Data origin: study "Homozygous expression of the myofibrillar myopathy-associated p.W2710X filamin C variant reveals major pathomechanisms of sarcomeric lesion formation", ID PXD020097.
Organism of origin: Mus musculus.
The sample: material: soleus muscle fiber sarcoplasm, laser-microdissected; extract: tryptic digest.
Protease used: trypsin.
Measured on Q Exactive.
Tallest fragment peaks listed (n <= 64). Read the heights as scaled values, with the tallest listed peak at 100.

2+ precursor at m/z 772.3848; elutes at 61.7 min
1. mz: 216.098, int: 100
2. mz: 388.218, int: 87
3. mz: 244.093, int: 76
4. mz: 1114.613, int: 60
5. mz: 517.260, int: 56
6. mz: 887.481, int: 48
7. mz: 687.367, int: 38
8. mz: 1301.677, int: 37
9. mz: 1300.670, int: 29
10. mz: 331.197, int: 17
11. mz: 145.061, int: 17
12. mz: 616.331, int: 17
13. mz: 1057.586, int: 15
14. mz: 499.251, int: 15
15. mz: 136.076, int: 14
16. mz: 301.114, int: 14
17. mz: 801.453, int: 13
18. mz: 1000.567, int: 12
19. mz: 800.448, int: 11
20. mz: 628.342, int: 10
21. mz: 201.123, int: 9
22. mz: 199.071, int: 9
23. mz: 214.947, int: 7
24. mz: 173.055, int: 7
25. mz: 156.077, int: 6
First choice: (cam)-DAGEGGLSLAVEGPSK (prob. 75%); or D(cam)AGEGGLSLAVEGPSK (prob. 10%); or other (prob. 15%)
Too few site-determining ions to place the modification firmly.
Taxon: Mus musculus
Neutral mass: 1542.755 Da
Annotation (top candidate):
1. mz: 216.098, int: 100 = a2
2. mz: 388.218, int: 87 = y4
3. mz: 244.093, int: 76 = b2
4. mz: 1114.613, int: 60 = y12
5. mz: 517.260, int: 56 = y5
6. mz: 887.481, int: 48 = y9
7. mz: 687.367, int: 38 = y7
8. mz: 1301.677, int: 37 = y14 iso1
9. mz: 1300.670, int: 29 = y14
10. mz: 331.197, int: 17 = y3
11. mz: 145.061, int: 17 = a1
12. mz: 616.331, int: 17 = y6
13. mz: 1057.586, int: 15 = y11
14. mz: 499.251, int: 15 = y5-H2O
15. mz: 136.076, int: 14 = ?
16. mz: 301.114, int: 14 = b3
17. mz: 801.453, int: 13 = ?
18. mz: 1000.567, int: 12 = y10
19. mz: 800.448, int: 11 = y8
20. mz: 628.342, int: 10 = ?
21. mz: 201.123, int: 9 = int LS
22. mz: 199.071, int: 9 = ?
23. mz: 214.947, int: 7 = ?
24. mz: 173.055, int: 7 = b1
25. mz: 156.077, int: 6 = ?